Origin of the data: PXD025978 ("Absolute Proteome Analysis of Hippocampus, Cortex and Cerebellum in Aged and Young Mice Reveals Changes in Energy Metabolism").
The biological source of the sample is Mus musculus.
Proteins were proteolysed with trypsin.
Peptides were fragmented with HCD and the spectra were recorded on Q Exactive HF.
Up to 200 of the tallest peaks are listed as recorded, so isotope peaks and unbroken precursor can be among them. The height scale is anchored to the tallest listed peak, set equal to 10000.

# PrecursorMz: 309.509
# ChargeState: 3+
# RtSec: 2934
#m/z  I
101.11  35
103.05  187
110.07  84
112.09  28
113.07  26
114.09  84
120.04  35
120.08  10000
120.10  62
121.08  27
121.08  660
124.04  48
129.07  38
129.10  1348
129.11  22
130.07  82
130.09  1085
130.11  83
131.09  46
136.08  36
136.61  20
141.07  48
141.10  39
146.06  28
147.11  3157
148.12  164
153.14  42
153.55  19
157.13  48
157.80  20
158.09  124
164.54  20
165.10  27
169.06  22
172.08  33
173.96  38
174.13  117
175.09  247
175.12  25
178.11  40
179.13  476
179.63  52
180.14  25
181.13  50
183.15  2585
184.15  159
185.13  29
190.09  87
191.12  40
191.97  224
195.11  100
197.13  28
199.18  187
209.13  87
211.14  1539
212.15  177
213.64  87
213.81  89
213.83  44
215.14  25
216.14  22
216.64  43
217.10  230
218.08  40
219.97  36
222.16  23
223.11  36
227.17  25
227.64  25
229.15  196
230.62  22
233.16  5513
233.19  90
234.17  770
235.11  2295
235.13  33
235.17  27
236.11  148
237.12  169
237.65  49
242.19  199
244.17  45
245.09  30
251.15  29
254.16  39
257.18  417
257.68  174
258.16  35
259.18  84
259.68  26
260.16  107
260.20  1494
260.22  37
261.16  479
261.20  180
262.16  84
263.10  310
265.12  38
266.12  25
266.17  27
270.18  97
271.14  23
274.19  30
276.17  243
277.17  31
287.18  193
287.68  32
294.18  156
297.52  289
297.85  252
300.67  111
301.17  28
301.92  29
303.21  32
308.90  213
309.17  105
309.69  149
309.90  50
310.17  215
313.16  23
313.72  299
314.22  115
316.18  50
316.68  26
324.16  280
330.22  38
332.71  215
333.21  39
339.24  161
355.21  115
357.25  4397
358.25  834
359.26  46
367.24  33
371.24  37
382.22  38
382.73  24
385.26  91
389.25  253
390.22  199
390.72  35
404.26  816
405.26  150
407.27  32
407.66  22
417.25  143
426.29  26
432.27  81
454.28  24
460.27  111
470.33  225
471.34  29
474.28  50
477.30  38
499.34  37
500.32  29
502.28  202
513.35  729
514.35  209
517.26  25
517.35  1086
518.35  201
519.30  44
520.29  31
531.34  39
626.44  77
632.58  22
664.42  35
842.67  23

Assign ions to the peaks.
147.11  y_1
303.21  y_2
404.26  y_3
517.35  y_4
259.18  y_4++
664.42  y_5
332.71  y_5++
390.22  y_6++
263.10  b_2
129.10  y_1-H2O
130.09  y_1-NH3
499.34  y_4-H2O
500.32  y_4-NH3
245.09  b_2-H2O
235.11  a_2
197.13  int. IT-H2O
215.14  int. IT
233.16  int. FI-CO
258.16  int. TR
261.16  int. FI
371.24  int. ITR
101.11  imm. K
112.09  imm. R-NH3
120.08  imm. F
129.11  imm. R
121.08  imm. F iso1
131.09  y_1-NH3 iso1
148.12  y_1 iso1
234.17  int. FI-CO iso1
236.11  a_2 iso1
259.68  y_4++ iso1
262.16  int. FI iso1
333.21  y_5++ iso1
390.72  y_6++ iso1
405.26  y_3 iso1
518.35  y_4 iso1

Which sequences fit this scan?
FDFITRK (98%)